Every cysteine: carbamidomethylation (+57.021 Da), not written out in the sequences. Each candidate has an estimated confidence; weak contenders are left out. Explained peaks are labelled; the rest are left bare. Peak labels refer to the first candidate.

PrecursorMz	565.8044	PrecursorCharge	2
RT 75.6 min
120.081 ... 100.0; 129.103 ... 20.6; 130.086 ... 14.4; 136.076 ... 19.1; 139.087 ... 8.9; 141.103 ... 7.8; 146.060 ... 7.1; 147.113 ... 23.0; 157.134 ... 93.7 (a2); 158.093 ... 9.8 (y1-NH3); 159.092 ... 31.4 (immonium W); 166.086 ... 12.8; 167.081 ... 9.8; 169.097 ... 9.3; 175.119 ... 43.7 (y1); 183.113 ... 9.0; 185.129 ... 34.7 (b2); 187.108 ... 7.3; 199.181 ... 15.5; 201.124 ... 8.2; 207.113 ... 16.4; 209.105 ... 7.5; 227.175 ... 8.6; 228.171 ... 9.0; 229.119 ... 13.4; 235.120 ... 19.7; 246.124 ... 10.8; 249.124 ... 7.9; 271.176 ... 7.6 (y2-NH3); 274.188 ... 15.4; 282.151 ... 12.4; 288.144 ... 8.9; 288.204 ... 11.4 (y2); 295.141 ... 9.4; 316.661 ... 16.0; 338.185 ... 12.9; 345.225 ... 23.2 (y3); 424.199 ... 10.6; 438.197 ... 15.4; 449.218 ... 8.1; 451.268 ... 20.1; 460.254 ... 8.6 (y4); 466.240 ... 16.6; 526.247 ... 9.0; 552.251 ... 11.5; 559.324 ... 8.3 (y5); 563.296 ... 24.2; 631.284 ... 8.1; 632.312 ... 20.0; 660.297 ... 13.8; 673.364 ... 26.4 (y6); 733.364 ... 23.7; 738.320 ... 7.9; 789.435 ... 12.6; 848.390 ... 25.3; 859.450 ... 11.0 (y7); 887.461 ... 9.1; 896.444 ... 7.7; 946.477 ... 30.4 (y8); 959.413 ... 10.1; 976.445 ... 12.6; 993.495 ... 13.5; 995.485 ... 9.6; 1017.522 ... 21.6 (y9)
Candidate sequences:
  IASWNVDGIR - 99%
Molecular formula: C50H79N15O15
Error: +5.5 ppm
Share of listed intensity explained: 33%
Bonds covered: 9 of 9
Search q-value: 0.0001
Protein match: DNA-(apurinic or apyrimidinic site) endonuclease (101739740, A0A8R1WKP2)
Protein positions: 373-382
Order not shown by the fragments: none

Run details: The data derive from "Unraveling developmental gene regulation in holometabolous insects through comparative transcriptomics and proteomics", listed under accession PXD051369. Sample source (organism): Bombyx mori. Digestion: trypsin. Acquisition: HCD on Orbitrap Exploris 480.